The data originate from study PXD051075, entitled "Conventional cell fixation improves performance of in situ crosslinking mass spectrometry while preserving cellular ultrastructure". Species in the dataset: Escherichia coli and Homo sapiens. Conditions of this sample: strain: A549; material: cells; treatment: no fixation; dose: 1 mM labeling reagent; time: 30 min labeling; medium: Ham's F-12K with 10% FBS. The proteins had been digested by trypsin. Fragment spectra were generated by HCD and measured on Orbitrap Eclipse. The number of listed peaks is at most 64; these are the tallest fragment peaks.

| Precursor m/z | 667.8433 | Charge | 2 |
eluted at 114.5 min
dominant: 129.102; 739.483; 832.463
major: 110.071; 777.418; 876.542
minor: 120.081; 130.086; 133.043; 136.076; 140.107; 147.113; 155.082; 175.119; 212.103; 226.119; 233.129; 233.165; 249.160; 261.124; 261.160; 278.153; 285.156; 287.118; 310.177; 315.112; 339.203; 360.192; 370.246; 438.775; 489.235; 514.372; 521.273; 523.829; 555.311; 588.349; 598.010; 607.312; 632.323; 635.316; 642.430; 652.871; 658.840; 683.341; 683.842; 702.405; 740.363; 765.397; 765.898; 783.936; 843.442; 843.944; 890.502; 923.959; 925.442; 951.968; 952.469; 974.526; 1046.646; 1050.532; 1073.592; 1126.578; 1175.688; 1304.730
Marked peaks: {"147.113": "y1 +K", "278.153": "y2 +M", "607.312": "y5 +SEI", "777.418": "y7 +GL", "890.502": "y8 +I", "1050.532": "y9 +C[Carbamidomethyl]", "285.156": "b3 +QGV", "129.102": "y1-H2O", "130.086": "y1-NH3", "261.124": "y2-NH3", "658.840": "p-H2O 2+", "133.043": "imm. C(cam)"}
Plausible peptides:
- QGVC[Carbamidomethyl]IGLSEIMK (confidence 90%)
Modifications: carbamidomethylation on C4; Formula: C56H99N15O18S2; Explained intensity: 25%; Bond coverage: 6 of 11; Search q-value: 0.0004; From protein: Stalled ribosome sensor GCN1 (GCN1, Q92616); Location: 1981-1992; Protein's organism: Homo sapiens; Residues whose order the peaks leave open: Q1-V3, G6-L7, S8-I10